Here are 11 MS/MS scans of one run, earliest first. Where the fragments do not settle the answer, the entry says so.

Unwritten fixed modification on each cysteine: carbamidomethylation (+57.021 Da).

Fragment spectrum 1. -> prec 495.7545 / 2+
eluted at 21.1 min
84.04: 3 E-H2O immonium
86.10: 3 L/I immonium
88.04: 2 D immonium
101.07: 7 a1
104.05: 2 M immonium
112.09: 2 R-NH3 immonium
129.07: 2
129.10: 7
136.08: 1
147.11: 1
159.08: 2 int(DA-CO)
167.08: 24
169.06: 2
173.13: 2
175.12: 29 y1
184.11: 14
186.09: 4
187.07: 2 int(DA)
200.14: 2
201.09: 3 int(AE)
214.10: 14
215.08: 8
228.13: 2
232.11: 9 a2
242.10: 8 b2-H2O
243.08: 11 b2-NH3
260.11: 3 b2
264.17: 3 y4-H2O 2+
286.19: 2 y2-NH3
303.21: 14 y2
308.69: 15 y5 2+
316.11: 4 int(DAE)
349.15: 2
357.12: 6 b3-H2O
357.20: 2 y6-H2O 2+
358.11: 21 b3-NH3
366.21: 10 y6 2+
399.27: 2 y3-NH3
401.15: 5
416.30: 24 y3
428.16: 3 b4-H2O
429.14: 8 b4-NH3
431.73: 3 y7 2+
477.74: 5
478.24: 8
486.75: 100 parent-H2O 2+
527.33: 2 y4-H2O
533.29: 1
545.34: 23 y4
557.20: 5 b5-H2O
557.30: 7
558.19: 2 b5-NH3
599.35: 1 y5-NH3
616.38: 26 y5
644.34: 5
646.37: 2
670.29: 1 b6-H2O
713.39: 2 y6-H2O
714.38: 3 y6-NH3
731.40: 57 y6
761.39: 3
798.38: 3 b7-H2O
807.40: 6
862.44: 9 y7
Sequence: QMDAELKR - very strong, 99%
Formula: C40H71N13O14S
Theoretical neutral mass: 989.4964 Da
Intensity explained: 77%
Protein match: DNA-directed RNA polymerase subunit beta (rpoB, A0A2D3LHQ5)
Residues whose order the peaks leave open: none
Probably mixed in: GQYSPTSPR (2+, m/z 496.74): b2 186.09, b3 349.15, y5 557.30, y6 644.34, y7 807.40

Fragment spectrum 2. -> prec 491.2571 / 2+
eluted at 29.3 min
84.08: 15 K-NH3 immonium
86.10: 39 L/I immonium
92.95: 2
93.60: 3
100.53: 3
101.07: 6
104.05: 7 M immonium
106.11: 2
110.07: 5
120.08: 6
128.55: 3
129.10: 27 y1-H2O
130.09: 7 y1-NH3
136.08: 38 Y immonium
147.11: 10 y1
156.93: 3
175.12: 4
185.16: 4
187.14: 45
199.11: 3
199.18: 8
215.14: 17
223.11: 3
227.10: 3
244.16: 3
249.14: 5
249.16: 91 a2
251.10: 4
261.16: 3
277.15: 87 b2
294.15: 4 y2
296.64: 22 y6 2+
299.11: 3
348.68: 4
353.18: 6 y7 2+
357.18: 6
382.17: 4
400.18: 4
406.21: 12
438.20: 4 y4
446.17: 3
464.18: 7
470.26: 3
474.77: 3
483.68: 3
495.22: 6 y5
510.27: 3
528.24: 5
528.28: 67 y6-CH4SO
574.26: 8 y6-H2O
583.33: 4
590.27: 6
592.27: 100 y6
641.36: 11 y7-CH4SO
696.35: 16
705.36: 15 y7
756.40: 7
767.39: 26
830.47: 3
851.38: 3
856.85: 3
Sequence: YLIPGGSM[Oxidation]K - very strong, 99%
Formula: C44H72N10O13S
Theoretical neutral mass: 980.5001 Da
Intensity explained: 68%
Protein match: Uncharacterized protein (CUB97_09340, A0A2M8MB08)
Residues whose order the peaks leave open: Y1-L2, G6-S7

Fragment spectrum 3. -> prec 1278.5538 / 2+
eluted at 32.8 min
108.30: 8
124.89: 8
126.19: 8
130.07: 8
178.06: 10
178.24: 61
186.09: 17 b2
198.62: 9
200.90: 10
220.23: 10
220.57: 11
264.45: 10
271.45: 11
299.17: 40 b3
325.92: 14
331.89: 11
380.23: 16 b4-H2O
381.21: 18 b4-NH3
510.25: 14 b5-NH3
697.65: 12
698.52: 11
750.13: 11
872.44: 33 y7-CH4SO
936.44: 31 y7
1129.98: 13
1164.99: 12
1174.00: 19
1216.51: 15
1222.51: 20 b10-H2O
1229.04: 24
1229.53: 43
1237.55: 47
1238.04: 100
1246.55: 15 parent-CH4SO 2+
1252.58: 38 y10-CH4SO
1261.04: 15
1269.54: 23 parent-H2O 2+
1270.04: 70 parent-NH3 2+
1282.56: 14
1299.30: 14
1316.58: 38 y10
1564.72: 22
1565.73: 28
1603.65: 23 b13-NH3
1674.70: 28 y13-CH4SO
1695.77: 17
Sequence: QGLVEQYCFDHQDGRWEM[Oxidation]NK - weak, 60%

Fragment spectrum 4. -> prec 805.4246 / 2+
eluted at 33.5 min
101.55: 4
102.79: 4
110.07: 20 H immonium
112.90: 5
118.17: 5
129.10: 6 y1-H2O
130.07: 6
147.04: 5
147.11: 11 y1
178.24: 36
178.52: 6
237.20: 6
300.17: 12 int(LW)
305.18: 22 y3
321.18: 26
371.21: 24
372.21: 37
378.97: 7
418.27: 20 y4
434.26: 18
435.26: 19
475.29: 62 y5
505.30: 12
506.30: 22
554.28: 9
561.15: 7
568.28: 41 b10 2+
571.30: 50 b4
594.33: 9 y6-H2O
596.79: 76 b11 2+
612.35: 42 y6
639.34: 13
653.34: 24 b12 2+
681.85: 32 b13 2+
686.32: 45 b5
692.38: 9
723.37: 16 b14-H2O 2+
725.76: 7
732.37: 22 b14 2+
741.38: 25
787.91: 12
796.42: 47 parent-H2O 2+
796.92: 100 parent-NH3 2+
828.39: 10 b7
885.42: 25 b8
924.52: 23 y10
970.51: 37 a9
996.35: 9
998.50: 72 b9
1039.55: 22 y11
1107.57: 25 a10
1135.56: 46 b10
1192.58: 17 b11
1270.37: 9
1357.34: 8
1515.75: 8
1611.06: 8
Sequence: RLWDDAAGIHGLGTK - very strong, 99%
Formula: C71H112N22O21
Theoretical neutral mass: 1608.8372 Da
Intensity explained: 72%
Residues whose order the peaks leave open: R1-D4

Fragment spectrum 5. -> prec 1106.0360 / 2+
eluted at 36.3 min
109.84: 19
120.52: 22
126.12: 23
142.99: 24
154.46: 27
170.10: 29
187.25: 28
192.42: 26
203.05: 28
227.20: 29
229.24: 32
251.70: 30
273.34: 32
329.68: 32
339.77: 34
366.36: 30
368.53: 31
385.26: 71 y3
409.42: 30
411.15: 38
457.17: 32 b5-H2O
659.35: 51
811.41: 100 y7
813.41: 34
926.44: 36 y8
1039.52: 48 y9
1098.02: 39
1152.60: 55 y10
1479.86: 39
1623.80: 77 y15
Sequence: SADSNLGTNAQLLDHSSDLPR - strong, 90%
Formula: C90H147N29O36
Theoretical neutral mass: 2210.0564 Da
Intensity explained: 37%
Residues whose order the peaks leave open: S1-L6, G7-Q11, H15-D18, L19-R21

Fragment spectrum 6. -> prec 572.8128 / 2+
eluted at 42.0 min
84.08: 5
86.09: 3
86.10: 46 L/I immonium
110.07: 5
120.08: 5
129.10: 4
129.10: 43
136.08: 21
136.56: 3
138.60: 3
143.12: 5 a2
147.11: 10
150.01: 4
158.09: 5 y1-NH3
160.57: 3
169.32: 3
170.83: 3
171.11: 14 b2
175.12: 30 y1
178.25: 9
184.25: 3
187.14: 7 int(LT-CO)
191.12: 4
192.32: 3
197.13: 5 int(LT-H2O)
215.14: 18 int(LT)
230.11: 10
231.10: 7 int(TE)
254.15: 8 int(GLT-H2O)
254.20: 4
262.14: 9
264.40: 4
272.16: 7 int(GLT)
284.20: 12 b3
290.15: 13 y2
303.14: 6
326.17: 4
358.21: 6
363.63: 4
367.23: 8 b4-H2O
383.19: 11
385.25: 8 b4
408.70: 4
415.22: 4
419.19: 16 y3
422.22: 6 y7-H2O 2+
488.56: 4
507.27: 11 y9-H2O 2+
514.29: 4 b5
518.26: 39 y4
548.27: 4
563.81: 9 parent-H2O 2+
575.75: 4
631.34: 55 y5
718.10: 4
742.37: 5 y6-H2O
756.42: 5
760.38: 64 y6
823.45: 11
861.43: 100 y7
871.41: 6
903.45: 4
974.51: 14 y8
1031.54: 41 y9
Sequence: LGLTEIVEDR - very strong, 99%
Formula: C49H85N13O18
Theoretical neutral mass: 1143.6136 Da
Intensity explained: 70%
Residues whose order the peaks leave open: none

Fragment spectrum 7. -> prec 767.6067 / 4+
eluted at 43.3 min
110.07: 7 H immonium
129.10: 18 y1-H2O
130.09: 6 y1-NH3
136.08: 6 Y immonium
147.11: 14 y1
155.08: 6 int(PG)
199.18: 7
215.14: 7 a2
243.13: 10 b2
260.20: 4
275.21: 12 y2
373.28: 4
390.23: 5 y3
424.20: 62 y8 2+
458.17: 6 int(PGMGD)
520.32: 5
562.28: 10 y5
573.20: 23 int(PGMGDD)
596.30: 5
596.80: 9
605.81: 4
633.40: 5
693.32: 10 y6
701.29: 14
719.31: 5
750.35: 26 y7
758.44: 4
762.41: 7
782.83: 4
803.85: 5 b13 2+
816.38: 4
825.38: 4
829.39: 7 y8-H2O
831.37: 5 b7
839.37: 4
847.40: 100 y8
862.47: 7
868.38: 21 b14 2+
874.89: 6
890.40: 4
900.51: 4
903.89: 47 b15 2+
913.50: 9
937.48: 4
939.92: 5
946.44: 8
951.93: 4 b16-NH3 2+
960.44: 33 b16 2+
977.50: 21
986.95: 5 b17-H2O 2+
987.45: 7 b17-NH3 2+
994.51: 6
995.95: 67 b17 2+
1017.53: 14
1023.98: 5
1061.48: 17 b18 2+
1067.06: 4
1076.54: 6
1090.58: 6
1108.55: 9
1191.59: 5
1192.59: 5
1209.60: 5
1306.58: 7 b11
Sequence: IETEDKDFNVDYHEAIAMVPGMGDDKK - very strong, 99%
Formula: C132H203N33O47S2
Theoretical neutral mass: 3066.3951 Da
Intensity explained: 71%
Protein match: Protein GrpE (grpE, A0A1P8JL45)
Residues whose order the peaks leave open: I1-E2, T3-D7, F8-D11, Y12-H13, G23-D24
Probably mixed in: IITHPNFNGNTLDNDIM[Oxidation]LIK (3+, m/z 767.06): y2 260.20, y3 373.28, y4 520.32, y5 633.40, y7 862.47, b8 937.48, y8 977.50, b9 994.51, y9 1090.58, b10 1108.55, b11 1209.60

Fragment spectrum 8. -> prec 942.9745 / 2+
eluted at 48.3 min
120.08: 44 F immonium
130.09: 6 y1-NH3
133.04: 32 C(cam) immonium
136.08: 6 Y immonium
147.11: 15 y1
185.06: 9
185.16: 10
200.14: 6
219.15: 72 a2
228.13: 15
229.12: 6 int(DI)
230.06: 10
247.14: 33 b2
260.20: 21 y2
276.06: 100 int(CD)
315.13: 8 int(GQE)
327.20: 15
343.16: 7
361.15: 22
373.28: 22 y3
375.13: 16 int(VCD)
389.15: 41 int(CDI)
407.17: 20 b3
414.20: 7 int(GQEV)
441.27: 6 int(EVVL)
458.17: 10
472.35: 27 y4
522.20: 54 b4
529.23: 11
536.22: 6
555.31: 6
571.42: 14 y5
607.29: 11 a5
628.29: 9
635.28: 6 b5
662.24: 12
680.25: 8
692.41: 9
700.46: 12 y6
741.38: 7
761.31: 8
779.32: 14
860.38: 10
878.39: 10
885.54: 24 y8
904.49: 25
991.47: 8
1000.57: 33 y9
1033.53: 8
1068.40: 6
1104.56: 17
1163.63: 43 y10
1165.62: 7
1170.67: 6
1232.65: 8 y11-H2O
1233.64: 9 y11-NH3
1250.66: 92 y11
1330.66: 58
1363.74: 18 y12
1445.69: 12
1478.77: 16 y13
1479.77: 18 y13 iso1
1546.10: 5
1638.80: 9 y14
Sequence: FVCDISYDGQEVVLLK - very strong, 99%
Formula: C85H133N19O27S
Theoretical neutral mass: 1883.9339 Da
Intensity explained: 70%
Residues whose order the peaks leave open: F1-V2, G9-Q10
Probably mixed in: VINLDPEAEPDIYGAIR (2+, m/z 942.99): b3 327.20, b5 555.31, y6 692.41, y8 904.49, y9 1033.53, y10 1104.56, y12 1330.66, y13 1445.69

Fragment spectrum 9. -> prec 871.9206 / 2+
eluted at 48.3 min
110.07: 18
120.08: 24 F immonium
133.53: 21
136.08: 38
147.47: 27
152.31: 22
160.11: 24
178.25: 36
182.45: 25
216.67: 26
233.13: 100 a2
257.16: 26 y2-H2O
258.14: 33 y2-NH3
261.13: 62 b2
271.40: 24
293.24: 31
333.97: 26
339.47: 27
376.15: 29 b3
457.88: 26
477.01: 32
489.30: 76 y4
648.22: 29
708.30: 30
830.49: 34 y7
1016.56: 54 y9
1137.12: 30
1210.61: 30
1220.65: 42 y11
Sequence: M[Oxidation]LDM[Oxidation]GFADDILTIQK - strong, 90%
Formula: C75H123N17O26S2
Theoretical neutral mass: 1741.8267 Da
Intensity explained: 48%
Residues whose order the peaks leave open: M1-L2, G5-F6, A7-D8, D9-L11, T12-K15

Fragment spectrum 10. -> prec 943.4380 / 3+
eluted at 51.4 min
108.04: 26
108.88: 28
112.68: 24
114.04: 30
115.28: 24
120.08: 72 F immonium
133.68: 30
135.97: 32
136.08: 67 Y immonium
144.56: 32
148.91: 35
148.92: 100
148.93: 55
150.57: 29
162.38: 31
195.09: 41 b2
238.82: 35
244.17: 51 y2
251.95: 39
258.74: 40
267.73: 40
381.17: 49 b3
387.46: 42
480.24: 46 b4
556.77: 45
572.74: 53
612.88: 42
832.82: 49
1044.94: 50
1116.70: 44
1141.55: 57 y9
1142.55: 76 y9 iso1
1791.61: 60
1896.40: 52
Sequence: GHWVGVFSGNDESTTIDFTEYIEPK - weak, 60%

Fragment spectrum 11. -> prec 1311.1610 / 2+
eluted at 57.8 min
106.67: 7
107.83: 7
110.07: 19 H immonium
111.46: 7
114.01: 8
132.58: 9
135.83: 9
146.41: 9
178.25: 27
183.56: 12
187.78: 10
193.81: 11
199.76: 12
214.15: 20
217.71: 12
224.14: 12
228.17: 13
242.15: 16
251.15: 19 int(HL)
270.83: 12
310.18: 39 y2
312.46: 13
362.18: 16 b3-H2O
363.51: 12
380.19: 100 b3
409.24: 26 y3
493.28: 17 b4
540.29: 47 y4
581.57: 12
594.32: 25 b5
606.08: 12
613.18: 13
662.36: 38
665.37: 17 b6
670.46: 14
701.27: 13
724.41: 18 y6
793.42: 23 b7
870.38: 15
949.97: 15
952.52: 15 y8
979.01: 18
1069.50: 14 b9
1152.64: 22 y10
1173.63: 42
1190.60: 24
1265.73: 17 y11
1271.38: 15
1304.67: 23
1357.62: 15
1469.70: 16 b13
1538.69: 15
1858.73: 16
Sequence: IEHLTAQM[Oxidation]EESAISLLDAIMVYK - very strong, 99%
Formula: C115H189N27O38S2
Theoretical neutral mass: 2620.3128 Da
Intensity explained: 46%
Residues whose order the peaks leave open: I1-H3, M8-E9, E10-A12, S14-L15, L16-D17, A18-I19, Y22-K23

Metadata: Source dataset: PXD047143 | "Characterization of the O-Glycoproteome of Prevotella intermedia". Sample organism: Prevotella intermedia ATCC 25611 = DSM 20706. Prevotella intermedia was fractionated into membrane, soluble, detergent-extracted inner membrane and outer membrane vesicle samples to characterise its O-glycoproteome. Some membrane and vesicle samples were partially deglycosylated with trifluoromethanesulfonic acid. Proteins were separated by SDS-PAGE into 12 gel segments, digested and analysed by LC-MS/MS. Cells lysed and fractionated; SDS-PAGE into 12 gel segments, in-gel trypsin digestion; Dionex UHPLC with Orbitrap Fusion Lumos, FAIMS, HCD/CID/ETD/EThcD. Sample details: strain: ATCC 25611. The protease used was trypsin. Source instrument: Orbitrap Fusion Lumos.